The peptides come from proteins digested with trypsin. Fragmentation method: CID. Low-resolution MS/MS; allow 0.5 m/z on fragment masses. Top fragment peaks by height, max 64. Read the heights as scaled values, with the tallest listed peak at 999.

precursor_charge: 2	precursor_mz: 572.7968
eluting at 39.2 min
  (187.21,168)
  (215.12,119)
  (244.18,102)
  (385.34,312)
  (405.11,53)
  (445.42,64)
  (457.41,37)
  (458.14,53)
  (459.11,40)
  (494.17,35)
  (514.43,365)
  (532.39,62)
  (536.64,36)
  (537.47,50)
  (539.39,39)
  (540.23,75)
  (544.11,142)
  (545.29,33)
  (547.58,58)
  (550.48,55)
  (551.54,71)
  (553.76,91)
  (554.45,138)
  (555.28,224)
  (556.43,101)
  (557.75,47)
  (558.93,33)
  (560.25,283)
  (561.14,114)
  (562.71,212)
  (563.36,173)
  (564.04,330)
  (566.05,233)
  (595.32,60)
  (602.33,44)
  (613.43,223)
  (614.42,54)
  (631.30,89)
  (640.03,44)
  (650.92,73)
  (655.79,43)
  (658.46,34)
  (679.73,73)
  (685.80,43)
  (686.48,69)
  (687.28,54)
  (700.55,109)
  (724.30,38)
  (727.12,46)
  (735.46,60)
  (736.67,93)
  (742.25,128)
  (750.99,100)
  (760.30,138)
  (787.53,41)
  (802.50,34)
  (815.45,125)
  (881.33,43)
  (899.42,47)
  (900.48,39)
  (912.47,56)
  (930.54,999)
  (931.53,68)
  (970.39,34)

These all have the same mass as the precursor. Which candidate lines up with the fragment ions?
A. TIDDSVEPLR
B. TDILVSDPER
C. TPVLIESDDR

The answer is TIDDSVEPLR, option A.

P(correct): 99%
Peak annotations: 385.34 -> y3+; 514.43 -> y4+; 613.43 -> y5+; 700.55 -> y6+; 815.45 -> y7+; 930.54 -> y8+; 215.12 -> b2+; 445.42 -> b4+; 532.39 -> b5+; 631.30 -> b6+; 760.30 -> b7+; 970.39 -> b9+; 595.32 -> y5-H2O+; 912.47 -> y8-H2O+; 742.25 -> b7-H2O+; 187.21 -> a2+; 564.04 -> precursor-H2O++; 614.42 -> y5+ isotope; 931.53 -> y8+ isotope